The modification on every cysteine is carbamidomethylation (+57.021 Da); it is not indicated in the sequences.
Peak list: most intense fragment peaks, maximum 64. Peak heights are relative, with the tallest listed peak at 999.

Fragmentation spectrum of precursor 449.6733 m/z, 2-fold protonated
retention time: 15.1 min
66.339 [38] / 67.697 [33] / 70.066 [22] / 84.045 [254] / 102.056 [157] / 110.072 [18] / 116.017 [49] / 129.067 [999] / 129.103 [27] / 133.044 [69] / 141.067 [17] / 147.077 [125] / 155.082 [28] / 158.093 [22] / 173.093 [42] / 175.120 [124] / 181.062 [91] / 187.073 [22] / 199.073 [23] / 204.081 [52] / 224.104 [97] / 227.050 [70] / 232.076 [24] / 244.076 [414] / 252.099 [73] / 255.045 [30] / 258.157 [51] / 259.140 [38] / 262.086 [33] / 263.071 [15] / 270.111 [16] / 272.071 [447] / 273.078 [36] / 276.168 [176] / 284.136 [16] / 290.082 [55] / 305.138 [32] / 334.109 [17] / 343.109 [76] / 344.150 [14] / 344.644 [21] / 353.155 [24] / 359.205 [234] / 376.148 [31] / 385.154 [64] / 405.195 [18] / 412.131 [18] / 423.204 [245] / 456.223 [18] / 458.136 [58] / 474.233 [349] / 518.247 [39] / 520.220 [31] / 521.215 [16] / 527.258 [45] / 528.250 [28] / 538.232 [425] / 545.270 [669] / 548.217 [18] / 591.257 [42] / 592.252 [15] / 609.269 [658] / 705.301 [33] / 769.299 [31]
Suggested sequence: ECADM(ox)TR
ID confidence: near certain
Precursor mass error: -0.0 ppm
Measured neutral mass: 897.332 Da
Stretches of unproven order: none
What each peak is: 84.045 Imm-E-H2O, 102.056 a(1)+, 133.044 Imm-C(cam), 158.093 y(1)-NH3+, 175.120 y(1)+, 258.157 y(2)-H2O+, 259.140 y(2)-NH3+, 262.086 a(2)+, 272.071 b(2)-H2O+, 276.168 y(2)+, 290.082 b(2)+, 305.138 y(5)++, 334.109 internal ADM(ox), 343.109 b(3)-H2O+, 353.155 y(6)-CH4SO++, 359.205 y(3)-CH4SO+, 376.148 y(6)-H2O++, 385.154 y(6)++, 405.195 y(3)-H2O+, 423.204 y(3)+, 458.136 b(4)-H2O+, 474.233 y(4)-CH4SO+, 520.220 y(4)-H2O+, 538.232 y(4)+, 545.270 y(5)-CH4SO+, 591.257 y(5)-H2O+, 609.269 y(5)+, 705.301 y(6)-CH4SO+, 769.299 y(6)+

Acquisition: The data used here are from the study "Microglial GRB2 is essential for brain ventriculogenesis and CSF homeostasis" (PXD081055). Sample: Mus musculus. Whole brain lysed in RIPA, reduced, alkylated, chloroform/methanol precipitated, LysC/trypsin digested, C18 desalted; nanoLC (nanoACQUITY C18, 180 min gradient) on Q Exactive Plus, data-dependent top-20 HCD, label-free quantification. Experimental condition: material: whole brain; genotype: wild type (Grb2 fl/fl control). Digestion: trypsin. The instrument was Q Exactive Plus, and the fragmentation method was HCD.